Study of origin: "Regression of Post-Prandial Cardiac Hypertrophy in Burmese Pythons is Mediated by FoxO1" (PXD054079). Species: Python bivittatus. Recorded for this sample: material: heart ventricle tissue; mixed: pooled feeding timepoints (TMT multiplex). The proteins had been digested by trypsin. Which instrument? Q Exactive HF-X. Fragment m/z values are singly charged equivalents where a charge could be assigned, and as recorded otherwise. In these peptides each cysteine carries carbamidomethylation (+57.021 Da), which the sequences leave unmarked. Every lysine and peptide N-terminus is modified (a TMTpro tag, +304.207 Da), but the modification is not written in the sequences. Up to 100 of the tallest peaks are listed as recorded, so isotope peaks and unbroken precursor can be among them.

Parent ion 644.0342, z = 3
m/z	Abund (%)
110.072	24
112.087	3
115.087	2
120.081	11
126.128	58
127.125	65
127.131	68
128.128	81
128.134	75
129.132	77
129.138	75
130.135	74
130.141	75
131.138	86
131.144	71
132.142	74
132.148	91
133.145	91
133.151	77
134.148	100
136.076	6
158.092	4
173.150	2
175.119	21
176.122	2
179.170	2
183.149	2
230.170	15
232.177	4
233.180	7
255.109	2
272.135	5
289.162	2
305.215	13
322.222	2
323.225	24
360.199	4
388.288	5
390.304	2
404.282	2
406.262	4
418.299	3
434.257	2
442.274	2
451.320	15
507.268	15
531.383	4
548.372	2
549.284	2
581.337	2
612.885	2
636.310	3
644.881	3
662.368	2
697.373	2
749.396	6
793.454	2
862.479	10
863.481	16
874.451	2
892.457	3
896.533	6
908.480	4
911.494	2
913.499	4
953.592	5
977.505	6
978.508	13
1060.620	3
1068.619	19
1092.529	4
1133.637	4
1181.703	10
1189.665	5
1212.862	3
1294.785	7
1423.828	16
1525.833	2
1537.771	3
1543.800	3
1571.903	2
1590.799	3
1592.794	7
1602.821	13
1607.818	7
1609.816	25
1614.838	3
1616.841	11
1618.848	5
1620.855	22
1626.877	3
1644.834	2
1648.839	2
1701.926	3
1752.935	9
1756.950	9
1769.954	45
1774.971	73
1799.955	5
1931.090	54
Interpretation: TKDDIIEFANR [99%]
Modified residues: only the fixed ones
Monoisotopic mass: 1929.0817 Da
Precursor error: -0.5 ppm
Backbone bonds with an ion: 10 of 10
Taxon: Python bivittatus
Stretches of unproven order: none
Peak labels: y1+ (175.119), y2+ (289.162), y3+ (360.199), y4+ (507.268), y5+ (636.310), y6+ (749.396), y7+ (862.479), y8+ (977.505), y9+ (1092.529), b1+ (406.262), b3+ (953.592), b4+ (1068.619), b5+ (1181.703), b6+ (1294.785), b7+ (1423.828), y1-NH3+ (158.092), y2-NH3+ (272.135), imm(R-NH3) (112.087), imm(F) (120.081), intact tag (305.215), reporter ion (126.128), reporter ion (127.125), reporter ion (127.131), reporter ion (128.128), reporter ion (128.134), reporter ion (129.132), reporter ion (129.138), reporter ion (130.135), reporter ion (130.141), reporter ion (131.138), reporter ion (131.144), reporter ion (132.142), reporter ion (132.148), reporter ion (133.145), reporter ion (133.151), reporter ion (134.148), y1+ M+1 (176.122)